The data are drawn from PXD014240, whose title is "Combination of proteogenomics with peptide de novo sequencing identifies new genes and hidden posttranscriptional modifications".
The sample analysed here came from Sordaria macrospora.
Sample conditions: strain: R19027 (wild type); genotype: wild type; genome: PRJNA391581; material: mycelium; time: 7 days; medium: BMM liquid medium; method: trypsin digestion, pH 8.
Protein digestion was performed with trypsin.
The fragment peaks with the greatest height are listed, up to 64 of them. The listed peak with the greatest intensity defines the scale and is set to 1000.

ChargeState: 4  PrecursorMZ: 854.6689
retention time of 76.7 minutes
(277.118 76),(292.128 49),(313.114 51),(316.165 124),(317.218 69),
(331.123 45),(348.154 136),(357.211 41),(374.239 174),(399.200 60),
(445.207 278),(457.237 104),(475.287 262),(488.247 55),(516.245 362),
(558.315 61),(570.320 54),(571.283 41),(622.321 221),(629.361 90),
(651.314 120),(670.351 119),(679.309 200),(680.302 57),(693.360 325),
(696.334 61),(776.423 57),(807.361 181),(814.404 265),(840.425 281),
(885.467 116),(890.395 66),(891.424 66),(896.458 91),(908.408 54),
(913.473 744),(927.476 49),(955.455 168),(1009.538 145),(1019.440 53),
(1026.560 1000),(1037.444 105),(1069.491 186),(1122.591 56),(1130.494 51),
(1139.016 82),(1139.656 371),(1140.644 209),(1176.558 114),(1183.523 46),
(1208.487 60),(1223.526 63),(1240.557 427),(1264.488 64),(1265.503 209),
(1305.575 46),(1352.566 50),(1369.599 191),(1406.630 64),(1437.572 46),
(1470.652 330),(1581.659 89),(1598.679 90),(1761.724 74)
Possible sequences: {"AKQENVSGVLLPAFEAYQTEGNNDFAM[Oxidation]TGLGK": 0.99}
Molecular formula: C149H231N39O51S
Theoretical neutral mass: 3414.6402 Da
Precursor error: +1.8 ppm
Explained intensity: 72%
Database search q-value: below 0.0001
Source protein: Vacuolar ATP synthase subunit D (SMACR_03798, A0A8S9A0P1)
Species: Sordaria macrospora
Neutral mass: 3414.646 Da
Fragment assignments: 317.218: y3; 374.239: y4; 475.287: y5; 622.321: y6; 693.360: y7; 840.425: y8; 955.455: y9; 1069.491: y10; 1240.557: y12; 1369.599: y13; 1470.652: y14; 1139.016: y21(2+); 457.237: b4; 571.283: b5; 670.351: b6; 814.404: b8; 913.473: b9; 1026.560: b10; 570.320: b11(2+); 357.211: y4-NH3; 629.361: y7-CH4SO; 776.423: y8-CH4SO; 1176.558: y12-CH4SO; 1223.526: y12-NH3; 1352.566: y13-NH3; 1130.494: y21-NH3(2+); 1009.538: b10-NH3; 277.118: int(FE); 292.128: int(YQ); 316.165: int(PAF); 348.154: int(AFE); 445.207: int(PAFE); 516.245: int(PAFEA); 679.309: int(PAFEAY)